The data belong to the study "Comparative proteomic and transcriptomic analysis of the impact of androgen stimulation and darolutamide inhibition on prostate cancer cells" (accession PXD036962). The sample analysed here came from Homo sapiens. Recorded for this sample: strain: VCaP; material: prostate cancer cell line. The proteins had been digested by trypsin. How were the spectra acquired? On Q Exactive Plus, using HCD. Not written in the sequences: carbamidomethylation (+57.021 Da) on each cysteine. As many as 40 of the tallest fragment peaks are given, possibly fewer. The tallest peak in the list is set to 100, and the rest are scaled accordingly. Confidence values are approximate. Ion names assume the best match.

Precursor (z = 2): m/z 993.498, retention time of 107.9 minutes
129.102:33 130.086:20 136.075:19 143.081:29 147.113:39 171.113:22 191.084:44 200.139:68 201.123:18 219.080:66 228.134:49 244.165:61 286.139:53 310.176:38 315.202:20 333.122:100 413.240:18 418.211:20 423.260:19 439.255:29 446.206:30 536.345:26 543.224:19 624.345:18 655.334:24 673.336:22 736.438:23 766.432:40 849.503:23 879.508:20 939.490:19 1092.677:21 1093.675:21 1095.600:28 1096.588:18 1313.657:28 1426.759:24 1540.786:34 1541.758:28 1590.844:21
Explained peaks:
| m/z | ion |
|---|---|
| 147.113 | y1 |
| 310.176 | y2 |
| 423.260 | y3 |
| 536.345 | y4 |
| 766.432 | y6 |
| 1095.600 | y9 |
| 1313.657 | y10 |
| 1540.786 | y12 |
| 219.080 | b2 |
| 333.122 | b3 |
| 446.206 | b4 |
| 673.336 | b6 |
| 129.102 | y1-H2O |
| 130.086 | y1-NH3 |
| 543.224 | b5-NH3 |
| 191.084 | a2 |
| 418.211 | a4 |
| 200.139 | int. NI-CO |
| 228.134 | int. NI |
| 136.075 | immonium Y |
Sequence: SMNINLW(diox)SEITELLYK
P(correct): 0.90
Not ruled out: none close
Share of listed intensity explained: 59%
Cleavages seen: 10 of 15
Protein match: Leucine-rich PPR motif-containing protein, mitochondrial (LRPPRC, P42704)
Protein's organism: Homo sapiens
Measured neutral mass: 1984.981 Da
Residues whose order the peaks leave open: S1-M2, N5-L6, S8-I10, T11-E12